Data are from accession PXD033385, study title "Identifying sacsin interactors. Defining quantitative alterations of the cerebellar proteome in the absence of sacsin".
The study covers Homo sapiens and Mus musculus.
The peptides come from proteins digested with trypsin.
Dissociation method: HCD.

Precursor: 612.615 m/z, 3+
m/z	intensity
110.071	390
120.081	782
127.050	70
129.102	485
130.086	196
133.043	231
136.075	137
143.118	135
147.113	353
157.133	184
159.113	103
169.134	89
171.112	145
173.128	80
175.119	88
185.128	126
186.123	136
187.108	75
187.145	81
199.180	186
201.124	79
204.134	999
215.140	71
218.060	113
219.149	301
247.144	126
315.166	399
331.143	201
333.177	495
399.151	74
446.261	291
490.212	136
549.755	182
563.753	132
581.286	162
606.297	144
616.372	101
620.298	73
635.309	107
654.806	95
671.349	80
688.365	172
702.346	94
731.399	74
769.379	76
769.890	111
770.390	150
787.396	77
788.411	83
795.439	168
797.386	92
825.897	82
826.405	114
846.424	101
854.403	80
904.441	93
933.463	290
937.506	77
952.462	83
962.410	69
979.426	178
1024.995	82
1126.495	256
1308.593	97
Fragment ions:
ion	m/z
y1+ +K	147.113
y2+ +G	204.134
y3+ +E	333.177
y4+ +L	446.261
b2+ +C[+57.0215]G	218.060
b3+ +I	331.143
b5+ +IH	581.286
b9+	979.426
b10+ +F	1126.495
b10++	563.753
b11++ +L	620.298
y1-H2O+	129.102
y1-NH3+	130.086
y2-H2O+	186.123
y2-NH3+	187.108
y3-H2O+	315.166
a1+	133.043
int(GI-CO)	143.118
int(GI)	171.112
int(PGED)	399.151
immonium H	110.071
immonium F	120.081
Top hit: C[+57.0215]GIIHPGEDFLC[+47.9847]LEGK
Confidence in the match: favoured, 65%
Other possibilities: C[+57.0215]GILHPGEDFLC[+47.9847]LEGK, outside chance, 25%